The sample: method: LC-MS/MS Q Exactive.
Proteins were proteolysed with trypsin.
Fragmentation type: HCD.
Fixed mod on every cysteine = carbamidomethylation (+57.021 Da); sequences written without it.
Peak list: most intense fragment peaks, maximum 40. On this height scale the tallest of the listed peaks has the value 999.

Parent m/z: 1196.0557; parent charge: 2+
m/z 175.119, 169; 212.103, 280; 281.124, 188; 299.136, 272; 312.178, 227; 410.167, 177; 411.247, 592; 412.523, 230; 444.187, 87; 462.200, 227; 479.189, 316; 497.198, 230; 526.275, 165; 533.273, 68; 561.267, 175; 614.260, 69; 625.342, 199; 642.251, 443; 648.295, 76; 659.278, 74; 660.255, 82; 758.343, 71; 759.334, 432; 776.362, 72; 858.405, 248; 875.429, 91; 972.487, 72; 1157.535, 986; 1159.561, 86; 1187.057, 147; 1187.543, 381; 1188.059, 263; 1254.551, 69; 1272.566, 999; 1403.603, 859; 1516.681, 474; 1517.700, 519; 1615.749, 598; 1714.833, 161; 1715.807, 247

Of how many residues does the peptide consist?
Its length is 21 residues.

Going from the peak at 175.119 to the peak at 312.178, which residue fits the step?
It works out to 137.059, which fits histidine (H) (residue mass 137.059).

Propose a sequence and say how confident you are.
QSPNSYVVIMN[Deamidated]GSCVEVDVHR
Assignment confidence: very strong

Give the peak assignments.
175.119 = y1 | 212.103 = int(PN) | 281.124 = int(SPN-H2O) | 299.136 = int(SPN) | 312.178 = y2 | 410.167 = b4-NH3 | 411.247 = y3 | 462.200 = int(PNSY) | 497.198 = b5-NH3 | 526.275 = y4 | 561.267 = int(PNSYV) | 625.342 = y5 | 659.278 = b6-H2O | 660.255 = b6-NH3 | 758.343 = b7-H2O | 759.334 = b7-NH3 | 776.362 = b7 | 858.405 = b8-NH3 | 875.429 = b8 | 1157.535 = y10 | 1187.057 = precursor-H2O^2 | 1187.543 = precursor-NH3^2 | 1254.551 = y11-H2O | 1272.566 = y11 | 1403.603 = y12 | 1516.681 = y13 | 1615.749 = y14 | 1714.833 = y15

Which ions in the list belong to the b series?
b7 and b8.

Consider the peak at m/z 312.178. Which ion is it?
What appears at m/z 312.178 is y2, namely the last 2 residues (HR), charge 1+.

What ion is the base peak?
For m/z 1272.566, the assignment is y11: the last 11 residues (NGSCVEVDVHR), charge 1+.

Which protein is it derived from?
Acetyl-CoA carboxylase 1 (ACACA, Q13085), residues 688 to 708.